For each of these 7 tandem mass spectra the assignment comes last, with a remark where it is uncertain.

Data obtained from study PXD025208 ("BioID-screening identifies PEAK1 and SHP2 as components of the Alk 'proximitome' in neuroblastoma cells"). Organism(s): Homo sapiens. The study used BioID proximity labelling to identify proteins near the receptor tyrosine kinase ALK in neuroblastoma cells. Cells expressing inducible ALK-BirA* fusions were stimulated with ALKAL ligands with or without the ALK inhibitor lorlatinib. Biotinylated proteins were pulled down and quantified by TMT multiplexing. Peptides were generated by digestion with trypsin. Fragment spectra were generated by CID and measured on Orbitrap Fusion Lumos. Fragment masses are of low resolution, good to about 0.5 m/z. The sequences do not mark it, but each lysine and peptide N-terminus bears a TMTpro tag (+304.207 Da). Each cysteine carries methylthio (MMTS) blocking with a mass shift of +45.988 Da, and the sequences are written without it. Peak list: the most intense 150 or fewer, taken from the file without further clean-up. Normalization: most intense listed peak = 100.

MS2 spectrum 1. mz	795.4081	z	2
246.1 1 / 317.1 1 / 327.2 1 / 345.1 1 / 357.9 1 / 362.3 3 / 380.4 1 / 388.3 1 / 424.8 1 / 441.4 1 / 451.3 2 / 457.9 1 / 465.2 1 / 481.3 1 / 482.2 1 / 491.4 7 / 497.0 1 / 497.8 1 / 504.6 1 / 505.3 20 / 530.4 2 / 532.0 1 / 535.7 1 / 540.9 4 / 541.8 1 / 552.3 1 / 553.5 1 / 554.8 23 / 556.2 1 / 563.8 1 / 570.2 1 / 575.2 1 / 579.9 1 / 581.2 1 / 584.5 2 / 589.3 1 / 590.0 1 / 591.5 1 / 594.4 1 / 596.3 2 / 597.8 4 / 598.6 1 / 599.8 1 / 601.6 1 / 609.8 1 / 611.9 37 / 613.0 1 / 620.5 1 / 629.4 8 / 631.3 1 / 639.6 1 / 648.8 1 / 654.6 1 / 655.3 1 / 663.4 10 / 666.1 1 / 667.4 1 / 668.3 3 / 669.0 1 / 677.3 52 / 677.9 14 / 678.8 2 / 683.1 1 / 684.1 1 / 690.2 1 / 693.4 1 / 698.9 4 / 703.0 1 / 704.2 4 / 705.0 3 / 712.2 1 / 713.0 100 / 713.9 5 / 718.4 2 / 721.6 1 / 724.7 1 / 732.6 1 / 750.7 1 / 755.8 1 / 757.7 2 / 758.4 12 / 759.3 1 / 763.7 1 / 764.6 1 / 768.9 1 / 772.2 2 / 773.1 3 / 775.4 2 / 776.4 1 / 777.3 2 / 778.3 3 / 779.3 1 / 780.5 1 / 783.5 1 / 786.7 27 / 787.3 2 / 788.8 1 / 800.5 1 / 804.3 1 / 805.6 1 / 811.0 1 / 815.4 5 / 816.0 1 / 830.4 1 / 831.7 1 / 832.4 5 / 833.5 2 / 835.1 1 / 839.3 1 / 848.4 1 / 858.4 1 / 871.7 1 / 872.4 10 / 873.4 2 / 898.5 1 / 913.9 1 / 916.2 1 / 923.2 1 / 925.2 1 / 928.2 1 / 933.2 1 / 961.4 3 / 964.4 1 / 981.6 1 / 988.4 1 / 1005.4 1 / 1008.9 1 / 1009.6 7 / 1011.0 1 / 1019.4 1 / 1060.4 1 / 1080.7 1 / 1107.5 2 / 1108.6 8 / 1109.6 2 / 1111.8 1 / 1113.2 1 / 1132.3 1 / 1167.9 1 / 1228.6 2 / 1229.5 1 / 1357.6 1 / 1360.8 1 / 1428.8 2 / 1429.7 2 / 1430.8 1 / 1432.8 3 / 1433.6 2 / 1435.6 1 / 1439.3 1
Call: GPAVEGGHVNMAF, 0.99
Peak annotations: [(362.3, "b_1"), (505.3, "b_8^2+"), (530.4, "b_3"), (554.8, "b_9^2+"), (611.9, "b_10^2+"), (629.4, "b_4"), (677.3, "b_11^2+"), (713.0, "b_12^2+"), (758.4, "b_5"), (759.3, "b_5 isotope"), (775.4, "y_7"), (776.4, "y_7 isotope"), (786.7, "precursor-18^2+"), (832.4, "y_8"), (833.5, "y_8 isotope"), (872.4, "b_7"), (873.4, "b_7 isotope"), (961.4, "y_9"), (1009.6, "b_8"), (1108.6, "b_9"), (1109.6, "b_9 isotope")]

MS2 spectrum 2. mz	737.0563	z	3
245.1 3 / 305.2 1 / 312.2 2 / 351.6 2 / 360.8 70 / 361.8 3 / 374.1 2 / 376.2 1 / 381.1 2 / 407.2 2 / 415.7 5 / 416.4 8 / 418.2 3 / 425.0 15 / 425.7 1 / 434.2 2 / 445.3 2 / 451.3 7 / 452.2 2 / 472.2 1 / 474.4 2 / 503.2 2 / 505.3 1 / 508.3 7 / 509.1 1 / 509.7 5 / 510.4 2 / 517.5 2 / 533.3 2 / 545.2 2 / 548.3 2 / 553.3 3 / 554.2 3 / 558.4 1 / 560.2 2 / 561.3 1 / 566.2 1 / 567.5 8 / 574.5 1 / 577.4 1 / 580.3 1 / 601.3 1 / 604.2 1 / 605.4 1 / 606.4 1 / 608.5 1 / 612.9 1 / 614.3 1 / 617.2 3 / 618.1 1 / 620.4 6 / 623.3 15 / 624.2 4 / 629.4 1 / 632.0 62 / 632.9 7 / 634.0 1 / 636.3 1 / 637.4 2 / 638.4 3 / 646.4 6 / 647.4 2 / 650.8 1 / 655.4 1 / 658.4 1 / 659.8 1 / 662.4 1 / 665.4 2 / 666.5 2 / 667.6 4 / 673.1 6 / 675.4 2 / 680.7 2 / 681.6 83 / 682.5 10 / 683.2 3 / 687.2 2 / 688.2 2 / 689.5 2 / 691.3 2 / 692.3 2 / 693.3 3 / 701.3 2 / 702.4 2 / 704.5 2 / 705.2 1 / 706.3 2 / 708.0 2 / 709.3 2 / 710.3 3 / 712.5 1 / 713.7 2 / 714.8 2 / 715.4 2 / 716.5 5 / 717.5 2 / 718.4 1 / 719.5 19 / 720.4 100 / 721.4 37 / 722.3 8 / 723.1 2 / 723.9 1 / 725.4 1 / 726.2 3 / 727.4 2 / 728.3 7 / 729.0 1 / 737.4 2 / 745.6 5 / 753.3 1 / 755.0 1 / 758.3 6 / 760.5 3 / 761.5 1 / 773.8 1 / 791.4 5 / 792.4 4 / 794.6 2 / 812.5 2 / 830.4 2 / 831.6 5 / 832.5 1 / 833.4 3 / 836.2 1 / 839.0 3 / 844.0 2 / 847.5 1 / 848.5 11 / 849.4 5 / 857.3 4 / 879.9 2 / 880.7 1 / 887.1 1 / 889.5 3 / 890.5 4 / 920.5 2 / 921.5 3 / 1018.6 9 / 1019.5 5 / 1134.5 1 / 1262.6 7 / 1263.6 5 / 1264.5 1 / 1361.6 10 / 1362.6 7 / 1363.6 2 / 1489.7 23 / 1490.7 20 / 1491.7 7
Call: EVLNEEDEVQPN(deam)GK, 0.99
Peak annotations: [(312.2, "y_3^2+"), (360.8, "y_4^2+"), (425.0, "y_5^2+"), (434.2, "b_1"), (451.3, "y_1"), (452.2, "y_1 isotope"), (508.3, "y_2"), (533.3, "b_2"), (623.3, "y_3"), (624.2, "y_3 isotope"), (632.0, "b_8^2+"), (646.4, "b_3"), (647.4, "b_3 isotope"), (681.6, "b_9^2+"), (702.4, "y_4-18"), (720.4, "y_4"), (721.4, "y_4 isotope"), (760.5, "b_4"), (761.5, "b_4 isotope"), (839.0, "y_12^2+"), (848.5, "y_5"), (849.4, "y_5 isotope"), (889.5, "b_5"), (1018.6, "b_6"), (1019.5, "b_6 isotope"), (1262.6, "b_8"), (1263.6, "b_8 isotope"), (1361.6, "b_9"), (1362.6, "b_9 isotope"), (1489.7, "b_10"), (1490.7, "b_10 isotope")]

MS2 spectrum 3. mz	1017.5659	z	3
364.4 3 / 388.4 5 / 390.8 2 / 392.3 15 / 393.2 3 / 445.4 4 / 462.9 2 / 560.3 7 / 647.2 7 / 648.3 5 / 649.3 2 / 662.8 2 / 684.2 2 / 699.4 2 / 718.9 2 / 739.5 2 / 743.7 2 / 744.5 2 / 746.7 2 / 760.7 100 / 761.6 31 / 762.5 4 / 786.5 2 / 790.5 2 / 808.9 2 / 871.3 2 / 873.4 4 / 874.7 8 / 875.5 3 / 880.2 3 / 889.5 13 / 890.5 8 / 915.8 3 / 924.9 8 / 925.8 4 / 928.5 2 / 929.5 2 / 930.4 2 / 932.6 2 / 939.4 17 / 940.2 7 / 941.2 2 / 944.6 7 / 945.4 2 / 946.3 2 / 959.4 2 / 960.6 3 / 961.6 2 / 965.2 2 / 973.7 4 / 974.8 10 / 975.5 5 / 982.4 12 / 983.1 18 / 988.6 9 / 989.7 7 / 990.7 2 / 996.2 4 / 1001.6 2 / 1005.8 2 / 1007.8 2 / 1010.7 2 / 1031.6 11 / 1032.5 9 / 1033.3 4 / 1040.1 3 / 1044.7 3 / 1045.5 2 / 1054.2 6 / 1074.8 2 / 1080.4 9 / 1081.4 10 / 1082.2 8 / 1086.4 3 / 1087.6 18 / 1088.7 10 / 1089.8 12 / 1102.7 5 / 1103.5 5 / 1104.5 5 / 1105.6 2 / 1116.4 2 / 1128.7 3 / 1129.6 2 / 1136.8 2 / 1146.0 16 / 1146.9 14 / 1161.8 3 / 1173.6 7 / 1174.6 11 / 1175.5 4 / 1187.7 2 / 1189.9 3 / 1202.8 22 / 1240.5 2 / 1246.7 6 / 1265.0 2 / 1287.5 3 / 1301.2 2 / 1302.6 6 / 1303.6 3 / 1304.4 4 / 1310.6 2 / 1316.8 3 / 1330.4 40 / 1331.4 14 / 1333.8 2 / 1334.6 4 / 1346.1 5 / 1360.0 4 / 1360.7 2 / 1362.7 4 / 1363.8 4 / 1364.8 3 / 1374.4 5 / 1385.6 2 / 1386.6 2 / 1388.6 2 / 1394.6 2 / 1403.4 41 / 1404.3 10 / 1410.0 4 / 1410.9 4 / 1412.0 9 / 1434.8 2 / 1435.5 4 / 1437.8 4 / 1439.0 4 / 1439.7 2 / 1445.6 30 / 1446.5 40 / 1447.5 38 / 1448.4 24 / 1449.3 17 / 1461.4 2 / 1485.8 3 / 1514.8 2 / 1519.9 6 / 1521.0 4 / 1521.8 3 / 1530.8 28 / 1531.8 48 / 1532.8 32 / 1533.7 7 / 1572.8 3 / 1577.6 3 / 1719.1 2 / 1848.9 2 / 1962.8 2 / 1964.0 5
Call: not identified

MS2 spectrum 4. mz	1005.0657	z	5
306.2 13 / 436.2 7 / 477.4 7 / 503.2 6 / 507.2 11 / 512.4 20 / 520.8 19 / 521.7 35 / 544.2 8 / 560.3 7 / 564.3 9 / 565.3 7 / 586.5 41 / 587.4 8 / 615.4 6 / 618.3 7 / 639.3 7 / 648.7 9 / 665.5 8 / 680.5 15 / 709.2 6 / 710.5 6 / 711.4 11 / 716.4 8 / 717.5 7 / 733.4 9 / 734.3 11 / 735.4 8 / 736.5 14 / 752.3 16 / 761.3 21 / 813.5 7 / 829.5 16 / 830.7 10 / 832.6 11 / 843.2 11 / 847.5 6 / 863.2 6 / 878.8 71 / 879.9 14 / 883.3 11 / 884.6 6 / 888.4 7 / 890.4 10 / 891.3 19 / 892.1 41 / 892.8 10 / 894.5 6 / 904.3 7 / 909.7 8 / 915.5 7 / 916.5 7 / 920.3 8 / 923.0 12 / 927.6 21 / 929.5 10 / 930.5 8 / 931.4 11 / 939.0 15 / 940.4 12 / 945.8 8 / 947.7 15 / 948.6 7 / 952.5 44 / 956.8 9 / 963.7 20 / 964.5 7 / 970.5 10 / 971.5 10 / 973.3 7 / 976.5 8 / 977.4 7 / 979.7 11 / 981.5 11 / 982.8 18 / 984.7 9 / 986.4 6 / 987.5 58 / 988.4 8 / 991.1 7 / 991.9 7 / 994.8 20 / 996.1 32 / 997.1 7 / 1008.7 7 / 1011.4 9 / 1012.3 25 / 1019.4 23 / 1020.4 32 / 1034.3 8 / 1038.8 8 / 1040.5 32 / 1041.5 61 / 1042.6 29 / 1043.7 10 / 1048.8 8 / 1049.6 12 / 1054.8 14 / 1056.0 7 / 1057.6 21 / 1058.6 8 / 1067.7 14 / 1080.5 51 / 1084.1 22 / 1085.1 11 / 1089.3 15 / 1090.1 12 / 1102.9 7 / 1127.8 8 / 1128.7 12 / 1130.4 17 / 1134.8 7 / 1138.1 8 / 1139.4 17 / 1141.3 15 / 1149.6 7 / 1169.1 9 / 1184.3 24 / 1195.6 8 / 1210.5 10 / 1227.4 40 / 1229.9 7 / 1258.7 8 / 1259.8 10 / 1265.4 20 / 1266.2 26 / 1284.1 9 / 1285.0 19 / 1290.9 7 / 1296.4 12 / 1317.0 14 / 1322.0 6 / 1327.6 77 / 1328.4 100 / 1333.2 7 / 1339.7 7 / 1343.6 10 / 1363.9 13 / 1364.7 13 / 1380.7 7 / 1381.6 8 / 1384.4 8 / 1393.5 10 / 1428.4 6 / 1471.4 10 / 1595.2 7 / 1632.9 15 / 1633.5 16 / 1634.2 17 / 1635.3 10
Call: MAGFDGSAWDEEEEEPPDHQYYNDFPGKEPPLGGVVDMR selected as M+2, 0.45; else MAGFDGSAWDEEEEEPPDHQYYN(deam)DFPGKEPPLGGVVDMR selected as M+1, 0.30; else MAGFDGSAWDEEEEEPPDHQ(deam)YYNDFPGKEPPLGGVVDMR selected as M+1, 0.15
The 1 Da shift has two readings: isotope or deamidation.
Peak annotations, taking the likeliest candidate: [(306.2, "y_2"), (436.2, "b_1"), (503.2, "y_4-17"), (507.2, "b_2"), (564.3, "b_3"), (711.4, "b_4"), (733.4, "y_7"), (878.8, "y_14^2+"), (883.3, "b_6"), (952.5, "b_7-18 or y_15^2+"), (970.5, "b_7"), (1040.5, "y_10"), (1041.5, "b_8"), (1042.6, "b_8 isotope"), (1227.4, "b_9"), (1229.9, "y_19^2+"), (1471.4, "b_11"), (1632.9, "b_25^2+")]

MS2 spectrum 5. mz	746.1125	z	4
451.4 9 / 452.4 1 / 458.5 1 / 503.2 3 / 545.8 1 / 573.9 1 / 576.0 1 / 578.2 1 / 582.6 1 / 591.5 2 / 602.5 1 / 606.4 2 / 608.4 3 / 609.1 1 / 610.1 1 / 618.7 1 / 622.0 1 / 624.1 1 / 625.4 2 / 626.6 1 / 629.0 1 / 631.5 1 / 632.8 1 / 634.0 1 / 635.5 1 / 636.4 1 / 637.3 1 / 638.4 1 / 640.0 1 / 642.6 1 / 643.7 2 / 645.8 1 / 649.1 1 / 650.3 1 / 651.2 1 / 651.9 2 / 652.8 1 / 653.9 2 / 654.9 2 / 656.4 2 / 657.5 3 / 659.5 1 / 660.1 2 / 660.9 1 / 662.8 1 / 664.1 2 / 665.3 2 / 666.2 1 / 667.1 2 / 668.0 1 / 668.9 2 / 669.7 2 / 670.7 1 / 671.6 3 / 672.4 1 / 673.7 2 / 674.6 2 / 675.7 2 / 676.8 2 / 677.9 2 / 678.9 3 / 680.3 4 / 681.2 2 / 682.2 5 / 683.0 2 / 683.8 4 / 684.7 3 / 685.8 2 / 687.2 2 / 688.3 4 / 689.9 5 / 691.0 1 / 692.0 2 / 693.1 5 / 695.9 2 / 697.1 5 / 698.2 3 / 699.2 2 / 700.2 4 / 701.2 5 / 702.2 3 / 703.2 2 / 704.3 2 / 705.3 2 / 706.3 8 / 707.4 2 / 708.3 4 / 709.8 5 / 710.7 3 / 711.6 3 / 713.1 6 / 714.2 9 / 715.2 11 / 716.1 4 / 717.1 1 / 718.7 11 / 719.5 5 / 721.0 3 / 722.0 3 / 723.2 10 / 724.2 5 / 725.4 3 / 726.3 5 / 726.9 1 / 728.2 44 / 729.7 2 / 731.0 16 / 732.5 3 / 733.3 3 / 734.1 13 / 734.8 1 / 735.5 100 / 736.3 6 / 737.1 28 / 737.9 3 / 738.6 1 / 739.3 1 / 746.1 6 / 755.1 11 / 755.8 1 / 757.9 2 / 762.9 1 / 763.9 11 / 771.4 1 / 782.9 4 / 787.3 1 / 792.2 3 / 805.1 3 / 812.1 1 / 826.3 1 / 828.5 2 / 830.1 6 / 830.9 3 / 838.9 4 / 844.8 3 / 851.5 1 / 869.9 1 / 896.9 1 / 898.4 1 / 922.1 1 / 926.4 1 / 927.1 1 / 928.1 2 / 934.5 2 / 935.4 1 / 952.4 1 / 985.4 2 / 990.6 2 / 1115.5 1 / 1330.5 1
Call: SGSGQSSGYSQHGSGSSHSSGYR(cit)K, 0.40; else another sequence or form, 0.60
Peak annotations: [(451.4, "y_1"), (452.4, "y_1 isotope"), (608.4, "y_2"), (718.7, "b_20^3+"), (734.1, "b_12^2+")]

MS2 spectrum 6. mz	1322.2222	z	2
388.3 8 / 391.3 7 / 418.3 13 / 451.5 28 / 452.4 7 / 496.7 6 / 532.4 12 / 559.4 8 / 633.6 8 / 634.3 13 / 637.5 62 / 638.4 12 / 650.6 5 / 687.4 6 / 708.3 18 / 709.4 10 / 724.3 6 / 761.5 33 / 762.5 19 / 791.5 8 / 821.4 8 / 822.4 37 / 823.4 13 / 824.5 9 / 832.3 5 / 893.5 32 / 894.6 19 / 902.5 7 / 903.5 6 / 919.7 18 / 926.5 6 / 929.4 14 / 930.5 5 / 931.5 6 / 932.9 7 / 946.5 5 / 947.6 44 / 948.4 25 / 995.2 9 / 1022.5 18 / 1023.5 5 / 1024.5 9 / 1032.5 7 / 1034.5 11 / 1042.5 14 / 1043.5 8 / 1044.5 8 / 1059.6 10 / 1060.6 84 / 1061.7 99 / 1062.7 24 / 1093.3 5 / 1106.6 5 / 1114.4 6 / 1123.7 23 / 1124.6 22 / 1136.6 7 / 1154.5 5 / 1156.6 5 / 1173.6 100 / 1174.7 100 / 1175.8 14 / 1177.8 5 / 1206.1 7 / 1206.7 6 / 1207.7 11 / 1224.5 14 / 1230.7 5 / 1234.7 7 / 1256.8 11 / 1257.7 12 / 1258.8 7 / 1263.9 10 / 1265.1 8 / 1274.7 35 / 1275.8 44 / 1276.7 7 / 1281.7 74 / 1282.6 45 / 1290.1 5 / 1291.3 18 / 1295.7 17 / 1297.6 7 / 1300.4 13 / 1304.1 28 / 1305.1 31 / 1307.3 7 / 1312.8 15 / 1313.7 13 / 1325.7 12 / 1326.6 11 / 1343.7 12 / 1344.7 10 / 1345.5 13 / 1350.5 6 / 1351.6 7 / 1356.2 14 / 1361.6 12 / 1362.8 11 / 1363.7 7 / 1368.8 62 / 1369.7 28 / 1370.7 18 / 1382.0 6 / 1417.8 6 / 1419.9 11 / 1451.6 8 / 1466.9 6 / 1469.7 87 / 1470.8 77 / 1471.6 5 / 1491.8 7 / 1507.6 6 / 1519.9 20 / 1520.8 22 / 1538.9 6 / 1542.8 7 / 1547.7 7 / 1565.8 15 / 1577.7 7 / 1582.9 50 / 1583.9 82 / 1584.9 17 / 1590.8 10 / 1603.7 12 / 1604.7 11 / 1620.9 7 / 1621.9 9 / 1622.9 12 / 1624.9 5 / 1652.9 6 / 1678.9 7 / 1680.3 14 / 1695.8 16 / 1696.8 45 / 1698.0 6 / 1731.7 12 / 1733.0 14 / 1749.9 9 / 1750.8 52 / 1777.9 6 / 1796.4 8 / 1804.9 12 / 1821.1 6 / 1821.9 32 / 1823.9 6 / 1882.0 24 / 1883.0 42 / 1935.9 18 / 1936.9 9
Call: INTQ(deam)WLLTSGTTEANAWK, 0.45; else IN(deam)TQWLLTSGTTEANAWK, 0.40; else another sequence or form, 0.15
Localization is not certain.
Peak annotations, taking the likeliest candidate: [(418.3, "b_1"), (532.4, "b_2"), (637.5, "y_2"), (638.4, "y_2 isotope"), (708.3, "y_3"), (709.4, "y_3 isotope"), (762.5, "b_4"), (822.4, "y_4"), (823.4, "y_4 isotope"), (893.5, "y_5"), (894.6, "y_5 isotope"), (931.5, "b_5-17"), (1022.5, "y_6"), (1023.5, "y_6 isotope"), (1061.7, "b_6"), (1062.7, "b_6 isotope"), (1106.6, "y_7-17"), (1123.7, "y_7"), (1174.7, "b_7"), (1175.8, "b_7 isotope"), (1206.7, "y_8-18"), (1224.5, "y_8"), (1257.7, "b_8-18"), (1275.8, "b_8"), (1276.7, "b_8 isotope"), (1281.7, "y_9"), (1282.6, "y_9 isotope"), (1368.8, "y_10"), (1369.7, "y_10 isotope"), (1419.9, "b_10"), (1469.7, "y_11"), (1470.8, "y_11 isotope"), (1520.8, "b_11"), (1582.9, "y_12"), (1621.9, "b_12"), (1678.9, "y_13-17"), (1695.8, "y_13"), (1750.8, "b_13"), (1804.9, "b_14-17"), (1821.9, "b_14"), (1882.0, "y_14"), (1935.9, "b_15"), (1936.9, "b_15 isotope")]

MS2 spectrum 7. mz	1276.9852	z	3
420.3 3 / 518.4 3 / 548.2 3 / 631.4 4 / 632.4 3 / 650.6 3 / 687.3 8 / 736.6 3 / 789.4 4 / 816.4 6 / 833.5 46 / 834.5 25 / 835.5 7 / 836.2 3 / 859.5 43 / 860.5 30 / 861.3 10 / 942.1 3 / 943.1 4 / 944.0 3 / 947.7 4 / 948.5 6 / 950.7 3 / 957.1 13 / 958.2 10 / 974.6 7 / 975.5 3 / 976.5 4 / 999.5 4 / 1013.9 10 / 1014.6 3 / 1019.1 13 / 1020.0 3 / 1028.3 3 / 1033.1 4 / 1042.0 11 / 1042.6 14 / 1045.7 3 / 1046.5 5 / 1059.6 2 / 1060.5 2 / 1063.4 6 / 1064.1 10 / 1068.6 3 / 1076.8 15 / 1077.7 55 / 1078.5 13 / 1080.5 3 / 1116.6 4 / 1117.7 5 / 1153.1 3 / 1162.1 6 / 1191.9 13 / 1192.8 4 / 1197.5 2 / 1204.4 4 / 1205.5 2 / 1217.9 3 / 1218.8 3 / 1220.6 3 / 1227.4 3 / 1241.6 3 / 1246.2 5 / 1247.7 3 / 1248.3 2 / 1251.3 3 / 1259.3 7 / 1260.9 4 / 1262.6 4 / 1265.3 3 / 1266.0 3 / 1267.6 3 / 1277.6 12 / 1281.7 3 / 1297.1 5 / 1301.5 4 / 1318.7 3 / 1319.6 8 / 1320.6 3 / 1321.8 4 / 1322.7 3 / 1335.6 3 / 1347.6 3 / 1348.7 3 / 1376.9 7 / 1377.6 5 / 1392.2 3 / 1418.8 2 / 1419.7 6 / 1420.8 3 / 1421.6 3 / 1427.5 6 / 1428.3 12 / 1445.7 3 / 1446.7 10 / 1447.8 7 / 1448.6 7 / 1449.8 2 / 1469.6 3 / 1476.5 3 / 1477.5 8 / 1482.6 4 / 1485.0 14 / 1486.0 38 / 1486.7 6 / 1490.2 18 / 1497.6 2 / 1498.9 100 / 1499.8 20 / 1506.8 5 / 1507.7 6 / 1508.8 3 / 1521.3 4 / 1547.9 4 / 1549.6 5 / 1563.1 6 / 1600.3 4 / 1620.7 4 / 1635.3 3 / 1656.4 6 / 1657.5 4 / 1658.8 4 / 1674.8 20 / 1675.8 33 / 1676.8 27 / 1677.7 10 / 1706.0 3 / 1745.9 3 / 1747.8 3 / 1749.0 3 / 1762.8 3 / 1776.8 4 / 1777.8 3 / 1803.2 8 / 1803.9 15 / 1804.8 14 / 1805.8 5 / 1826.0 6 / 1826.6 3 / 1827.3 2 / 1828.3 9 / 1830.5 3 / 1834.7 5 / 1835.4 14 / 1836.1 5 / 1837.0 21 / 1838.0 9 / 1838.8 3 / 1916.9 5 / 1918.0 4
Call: NVLSDSRPAMAPGSSHLGAPASTTTAADATPSGSLAR selected as M+2, 0.75; else N(deam)VLSDSRPAMAPGSSHLGAPASTTTAADATPSGSLAR selected as M+1, 0.10
The 1 Da shift has two readings: isotope or deamidation.
Peak annotations, taking the likeliest candidate: [(518.4, "b_2"), (631.4, "b_3"), (687.3, "y_7"), (833.5, "b_5"), (834.5, "b_5 isotope"), (859.5, "y_9"), (860.5, "y_9 isotope"), (974.6, "y_10"), (975.5, "y_10 isotope"), (1045.7, "y_11"), (1076.8, "b_7"), (1419.7, "y_15"), (1420.8, "y_15 isotope"), (1446.7, "b_11"), (1447.8, "b_11 isotope"), (1485.0, "b_28^2+"), (1506.8, "y_16"), (1674.8, "y_18"), (1745.9, "y_19")]